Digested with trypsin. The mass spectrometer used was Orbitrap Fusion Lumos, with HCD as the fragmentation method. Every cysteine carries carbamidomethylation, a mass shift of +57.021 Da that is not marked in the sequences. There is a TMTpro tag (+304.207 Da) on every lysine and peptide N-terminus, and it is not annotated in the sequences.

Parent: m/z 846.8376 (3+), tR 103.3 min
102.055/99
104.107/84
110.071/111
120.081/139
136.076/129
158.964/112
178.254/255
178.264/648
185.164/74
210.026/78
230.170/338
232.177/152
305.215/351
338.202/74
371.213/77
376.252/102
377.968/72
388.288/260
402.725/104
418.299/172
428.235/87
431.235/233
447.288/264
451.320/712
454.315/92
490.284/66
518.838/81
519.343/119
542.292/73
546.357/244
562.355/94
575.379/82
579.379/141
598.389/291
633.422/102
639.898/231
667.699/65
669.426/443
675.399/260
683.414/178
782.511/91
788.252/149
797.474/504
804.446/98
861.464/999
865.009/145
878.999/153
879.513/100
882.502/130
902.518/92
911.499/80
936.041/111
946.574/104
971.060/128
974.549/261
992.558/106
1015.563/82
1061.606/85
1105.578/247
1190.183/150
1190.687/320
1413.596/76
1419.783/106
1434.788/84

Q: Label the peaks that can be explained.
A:
| m/z | ion |
|---|---|
| 451.320 | y1 |
| 598.389 | y2 |
| 669.426 | y3 |
| 782.511 | y4 |
| 418.299 | b1 |
| 454.315 | b3++ |
| 518.838 | b4++ |
| 575.379 | b5++ |
| 639.898 | b6++ |
| 683.414 | b7++ |
| 797.474 | b9++ |
| 878.999 | b10++ |
| 971.060 | b12++ |
| 102.055 | immonium E |
| 120.081 | immonium F |
| 136.076 | immonium Y |
| 305.215 | cleaved tag |

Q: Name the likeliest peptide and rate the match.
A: LGKELESLDYLAFK (confidence 99%)